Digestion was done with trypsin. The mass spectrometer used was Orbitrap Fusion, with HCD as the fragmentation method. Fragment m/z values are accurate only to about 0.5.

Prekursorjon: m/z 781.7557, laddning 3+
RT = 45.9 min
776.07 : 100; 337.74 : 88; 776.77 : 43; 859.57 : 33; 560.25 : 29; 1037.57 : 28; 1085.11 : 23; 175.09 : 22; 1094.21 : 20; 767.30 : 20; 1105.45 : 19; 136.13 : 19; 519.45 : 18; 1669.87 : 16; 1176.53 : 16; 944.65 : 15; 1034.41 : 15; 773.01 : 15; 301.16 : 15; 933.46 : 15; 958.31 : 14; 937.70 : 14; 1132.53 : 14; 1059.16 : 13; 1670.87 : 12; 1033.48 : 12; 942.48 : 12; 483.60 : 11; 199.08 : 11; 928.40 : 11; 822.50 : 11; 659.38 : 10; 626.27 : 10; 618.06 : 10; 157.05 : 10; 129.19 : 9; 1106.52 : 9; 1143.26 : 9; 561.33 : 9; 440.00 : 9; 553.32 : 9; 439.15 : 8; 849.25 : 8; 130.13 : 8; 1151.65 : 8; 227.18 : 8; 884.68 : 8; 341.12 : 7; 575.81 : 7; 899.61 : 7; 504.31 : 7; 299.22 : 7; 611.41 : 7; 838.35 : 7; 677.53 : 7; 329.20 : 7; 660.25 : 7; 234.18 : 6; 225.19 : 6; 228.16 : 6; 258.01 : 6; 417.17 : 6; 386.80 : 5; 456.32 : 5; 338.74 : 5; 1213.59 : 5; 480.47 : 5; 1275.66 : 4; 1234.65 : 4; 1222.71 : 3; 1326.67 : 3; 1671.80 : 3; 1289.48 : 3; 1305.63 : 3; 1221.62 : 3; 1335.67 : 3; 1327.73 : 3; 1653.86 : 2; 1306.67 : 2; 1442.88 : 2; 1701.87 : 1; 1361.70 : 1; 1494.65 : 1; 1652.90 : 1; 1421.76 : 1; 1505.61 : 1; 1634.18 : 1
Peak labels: {"175.09": "y1", "504.31": "y5", "337.74": "y6 2+", "1306.67": "y12", "859.57": "y17 2+", "1094.21": "y21 2+", "626.27": "b5", "519.45": "b10 2+", "575.81": "b11 2+", "1221.62": "b12", "611.41": "b12 2+", "1669.87": "b16", "157.05": "y1-H2O", "329.20": "y3-NH3", "942.48": "y9-NH3", "1105.45": "y10-NH3", "1176.53": "y11-NH3", "129.19": "a1", "483.60": "y14 3+ or b9 2+", "1037.57": "b10 or y20 2+", "1085.11": "b21 2+ or y21-H2O 2+", "776.07": "prec-H2O 3+", "136.13": "Imm-Y", "1106.52": "y10-NH3 isotope", "1670.87": "b16 isotope"}
Best candidate: RIINEPTAAALAYGLDK[Acetyl]GTGNR [35%]